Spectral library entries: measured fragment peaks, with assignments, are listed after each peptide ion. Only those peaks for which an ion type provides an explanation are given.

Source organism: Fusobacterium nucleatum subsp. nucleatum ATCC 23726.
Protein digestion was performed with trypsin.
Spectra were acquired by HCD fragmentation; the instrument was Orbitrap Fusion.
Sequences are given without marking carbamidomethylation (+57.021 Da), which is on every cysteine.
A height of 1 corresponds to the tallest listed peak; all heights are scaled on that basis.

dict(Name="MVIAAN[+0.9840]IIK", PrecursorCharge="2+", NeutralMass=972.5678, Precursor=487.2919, moz=[104.053,129.102,130.087,147.113,157.134,185.129,185.165,199.181,201.124,203.122,213.160,227.176,229.119,231.117,242.187,256.166,258.109,260.197,284.197,300.156,371.193,373.282,413.240,559.346,630.384,743.469,842.537], abundance=[0.219,0.146,0.045,0.125,0.060,0.109,0.053,0.040,0.118,1.000,0.024,0.027,0.038,0.236,0.033,0.036,0.020,0.214,0.021,0.053,0.092,0.126,0.033,0.120,0.172,0.181,0.023], ann=["M immonium","y1-H2O","y1-NH3","y1","internal IA-CO","internal IA","internal VI-CO","internal II-CO","internal N[+0.9840]I-CO","a2","internal VI","internal II","internal N[+0.9840]I","b2","y2-H2O","internal IAA","internal AAN[+0.9840]","y2","internal VIA","internal AN[+0.9840]I","internal IAAN[+0.9840]","y3","internal AN[+0.9840]II","y5","y6","y7","y8"])
Certainty: 98%